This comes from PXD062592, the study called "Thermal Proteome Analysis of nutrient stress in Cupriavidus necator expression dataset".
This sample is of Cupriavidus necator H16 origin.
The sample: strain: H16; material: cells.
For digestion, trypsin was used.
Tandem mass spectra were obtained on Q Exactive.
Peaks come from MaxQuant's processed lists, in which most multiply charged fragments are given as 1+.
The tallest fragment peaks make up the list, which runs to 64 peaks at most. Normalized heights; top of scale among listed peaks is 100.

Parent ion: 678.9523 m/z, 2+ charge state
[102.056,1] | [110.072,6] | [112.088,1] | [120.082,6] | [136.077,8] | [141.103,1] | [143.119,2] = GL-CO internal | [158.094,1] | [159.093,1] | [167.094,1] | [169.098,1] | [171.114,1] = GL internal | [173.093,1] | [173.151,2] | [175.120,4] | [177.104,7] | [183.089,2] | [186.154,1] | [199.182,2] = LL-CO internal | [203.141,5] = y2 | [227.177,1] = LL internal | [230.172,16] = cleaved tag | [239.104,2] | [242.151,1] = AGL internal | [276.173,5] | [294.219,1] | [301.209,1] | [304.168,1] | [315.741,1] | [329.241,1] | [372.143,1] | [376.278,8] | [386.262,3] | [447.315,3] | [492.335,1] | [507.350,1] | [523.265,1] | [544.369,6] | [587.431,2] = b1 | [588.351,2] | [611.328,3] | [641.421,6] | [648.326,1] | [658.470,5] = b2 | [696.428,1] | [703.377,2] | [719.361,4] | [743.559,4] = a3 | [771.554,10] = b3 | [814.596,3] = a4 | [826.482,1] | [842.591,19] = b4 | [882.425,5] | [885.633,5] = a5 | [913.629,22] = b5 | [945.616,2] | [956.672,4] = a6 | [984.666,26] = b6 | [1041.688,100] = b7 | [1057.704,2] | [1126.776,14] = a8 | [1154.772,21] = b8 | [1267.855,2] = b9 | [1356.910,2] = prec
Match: [+229.1629]-K[+229.1629]ALAAAGLLA
Probability correct: 99%
Modified residues: a TMT 6/10/11-plex tag on the N-terminus and a TMT 6/10/11-plex tag on K1
Elemental formula: C57[13C]8H115N13[15N]2O15
Monoisotopic mass: 1355.8906 Da
Matched intensity: 70%
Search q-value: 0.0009